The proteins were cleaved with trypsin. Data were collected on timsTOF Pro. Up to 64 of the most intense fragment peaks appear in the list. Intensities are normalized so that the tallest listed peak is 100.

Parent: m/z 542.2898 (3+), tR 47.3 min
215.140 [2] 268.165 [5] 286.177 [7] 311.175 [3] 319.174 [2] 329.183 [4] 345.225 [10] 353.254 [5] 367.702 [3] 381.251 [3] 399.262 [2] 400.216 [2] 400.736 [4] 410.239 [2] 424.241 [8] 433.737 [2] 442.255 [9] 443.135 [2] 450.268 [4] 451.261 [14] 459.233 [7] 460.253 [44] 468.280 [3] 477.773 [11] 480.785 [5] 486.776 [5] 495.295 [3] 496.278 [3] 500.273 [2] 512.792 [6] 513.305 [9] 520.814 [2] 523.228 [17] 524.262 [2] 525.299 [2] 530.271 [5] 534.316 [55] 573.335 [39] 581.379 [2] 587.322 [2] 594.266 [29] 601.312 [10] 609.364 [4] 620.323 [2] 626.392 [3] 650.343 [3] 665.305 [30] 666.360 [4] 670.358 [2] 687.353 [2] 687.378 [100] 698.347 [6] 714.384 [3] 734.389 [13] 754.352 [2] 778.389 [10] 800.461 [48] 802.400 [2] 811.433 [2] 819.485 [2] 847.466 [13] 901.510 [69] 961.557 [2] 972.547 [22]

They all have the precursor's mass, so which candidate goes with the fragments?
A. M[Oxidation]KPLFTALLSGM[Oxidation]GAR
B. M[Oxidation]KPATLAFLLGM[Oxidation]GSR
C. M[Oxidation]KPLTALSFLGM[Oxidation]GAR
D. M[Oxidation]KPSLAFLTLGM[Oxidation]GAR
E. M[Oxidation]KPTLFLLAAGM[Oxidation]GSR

Candidate E. b and y ions that find a matching peak: 3 for A, 2 for B, 2 for C, 1 for D and 11 for E.

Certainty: secure
Ions assigned: 319.174 is y3, 523.228 is y5, 594.266 is y6, 665.305 is y7, 778.389 is y8, 587.322 is b5, 734.389 is b6, 367.702 is b6(2+), 847.466 is b7, 424.241 is b7(2+), 480.785 is b8(2+), 459.233 is y5-CH4SO, 530.271 is y6-CH4SO, 666.360 is y13-H2O(2+), 410.239 is b4-CH4SO, 819.485 is a7